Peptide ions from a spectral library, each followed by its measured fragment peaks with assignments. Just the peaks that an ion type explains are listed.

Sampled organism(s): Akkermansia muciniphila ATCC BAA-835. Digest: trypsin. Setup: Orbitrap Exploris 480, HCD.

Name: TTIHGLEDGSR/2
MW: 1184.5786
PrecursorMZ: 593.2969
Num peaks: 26
102.055 3 imm. E
110.071 35 imm. H
158.093 2 y1-NH3
175.105 3 a2
175.120 6 y1
185.092 5 b2-H2O
203.103 11 b2
298.177 5 b3-H2O
319.172 22 y3
425.251 9 a4
426.701 3 y8-H2O^2
434.200 5 y4
435.706 100 y8^2
453.246 14 b4
492.260 55 b5-H2O
510.266 4 b5
533.767 3 y10-H2O^2
542.773 7 y10^2
563.234 9 y5
595.356 2 a6
623.359 2 b6
676.327 10 y6
733.347 92 y7
867.424 6 b8
870.406 48 y8
983.500 15 y9
ID confidence: firm